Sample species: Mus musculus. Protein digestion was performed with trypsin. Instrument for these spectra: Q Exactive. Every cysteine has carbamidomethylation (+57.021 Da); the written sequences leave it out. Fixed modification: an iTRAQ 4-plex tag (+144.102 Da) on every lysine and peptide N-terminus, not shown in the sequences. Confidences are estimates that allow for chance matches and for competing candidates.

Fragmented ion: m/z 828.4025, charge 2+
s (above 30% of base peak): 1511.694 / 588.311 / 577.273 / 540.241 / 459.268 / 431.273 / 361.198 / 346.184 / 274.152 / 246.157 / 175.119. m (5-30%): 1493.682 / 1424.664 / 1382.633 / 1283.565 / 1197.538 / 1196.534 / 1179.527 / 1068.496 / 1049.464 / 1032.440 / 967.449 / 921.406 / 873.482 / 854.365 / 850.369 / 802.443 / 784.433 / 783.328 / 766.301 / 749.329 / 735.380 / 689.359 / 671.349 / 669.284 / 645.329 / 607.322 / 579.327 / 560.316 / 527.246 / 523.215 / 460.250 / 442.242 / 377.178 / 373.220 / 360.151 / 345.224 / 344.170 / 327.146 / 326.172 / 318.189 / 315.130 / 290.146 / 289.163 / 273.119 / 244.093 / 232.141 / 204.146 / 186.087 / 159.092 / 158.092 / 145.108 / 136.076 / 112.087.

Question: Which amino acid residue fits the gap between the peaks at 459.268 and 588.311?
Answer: That is a gap of 129.043, so it matches glutamate (E) (residue mass 129.043).

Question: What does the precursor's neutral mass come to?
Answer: 1654.790 Da; that is (m/z − 1.00728) times 2.

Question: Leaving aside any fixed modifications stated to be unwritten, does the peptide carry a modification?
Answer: No reportable modification.

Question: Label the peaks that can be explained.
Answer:
- 112.09: immonium R-NH3
- 136.08: immonium Y
- 145.11: whole tag
- 158.09: y(1)-NH3
- 175.12: y(1)
- 186.09: internal AN
- 204.15: a(1)
- 232.14: b(1)
- 244.09: internal NE
- 273.12: y(2)-NH3
- 289.16: b(2)
- 290.15: y(2)
- 315.13: internal ANE
- 318.19: a(3)
- 346.18: b(3)
- 360.15: y(3)-NH3
- 377.18: y(3)
- 431.27: a(4)
- 459.27: b(4)
- 523.22: y(4)-NH3
- 540.24: y(4)
- 560.32: a(5)
- 588.31: b(5)
- 669.28: y(5)
- 671.35: b(6)-H2O
- 689.36: b(6)
- 766.30: y(6)-NH3
- 783.33: y(6)
- 784.43: b(7)-H2O
- 802.44: b(7)
- 854.37: y(7)
- 873.48: b(8)
- 967.45: y(8)
- 1068.50: y(9)
- 1179.53: y(10)-H2O
- 1197.54: y(10)
- 1424.66: y(13)

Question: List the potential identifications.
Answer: SGGIETIANEYSDR, 99%

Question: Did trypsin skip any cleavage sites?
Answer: No.

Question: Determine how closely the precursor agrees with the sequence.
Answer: Error -1.0 ppm vs. calculated m/z 828.4033.